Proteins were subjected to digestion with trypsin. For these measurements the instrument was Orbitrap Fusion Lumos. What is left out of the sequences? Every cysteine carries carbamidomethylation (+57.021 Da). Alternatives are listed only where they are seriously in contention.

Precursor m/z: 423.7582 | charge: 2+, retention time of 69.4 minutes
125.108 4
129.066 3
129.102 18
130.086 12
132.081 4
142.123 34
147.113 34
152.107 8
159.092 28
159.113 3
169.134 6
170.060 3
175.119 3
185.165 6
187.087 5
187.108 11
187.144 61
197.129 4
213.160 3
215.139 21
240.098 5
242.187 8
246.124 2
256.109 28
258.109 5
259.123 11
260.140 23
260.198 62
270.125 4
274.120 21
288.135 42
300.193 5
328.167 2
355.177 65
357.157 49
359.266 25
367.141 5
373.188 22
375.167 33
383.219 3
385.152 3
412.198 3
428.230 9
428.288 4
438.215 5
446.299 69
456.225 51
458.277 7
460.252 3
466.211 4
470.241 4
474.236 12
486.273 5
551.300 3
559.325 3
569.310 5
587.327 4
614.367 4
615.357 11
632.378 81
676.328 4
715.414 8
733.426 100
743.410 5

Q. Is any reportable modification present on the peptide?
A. No, none.

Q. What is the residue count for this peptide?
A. The peptide is 7 residues long.

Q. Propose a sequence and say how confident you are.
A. ITWSVIK (confidence 0.99)

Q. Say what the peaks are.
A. 147.113 -> y1, 260.198 -> y2, 359.266 -> y3, 446.299 -> y4, 632.378 -> y5, 733.426 -> y6, 215.139 -> b2, 129.102 -> y1-H2O, 130.086 -> y1-NH3, 242.187 -> y2-H2O, 428.288 -> y4-H2O, 614.367 -> y5-H2O, 615.357 -> y5-NH3, 715.414 -> y6-H2O, 197.129 -> b2-H2O, 470.241 -> b4-H2O, 569.310 -> b5-H2O, 187.144 -> a2, 159.113 -> int(SV-CO), 185.165 -> int(VI-CO), 187.108 -> int(SV), 213.160 -> int(VI), 246.124 -> int(WS-CO), 256.109 -> int(WS-H2O), 260.140 -> int(TW-CO), 270.125 -> int(TW-H2O), 274.120 -> int(WS), 288.135 -> int(TW), 300.193 -> int(SVI), 355.177 -> int(WSV-H2O), 357.157 -> int(TWS-H2O), 373.188 -> int(WSV), 375.167 -> int(TWS), 474.236 -> int(TWSV), 486.273 -> int(WSVI), 159.092 -> Imm-W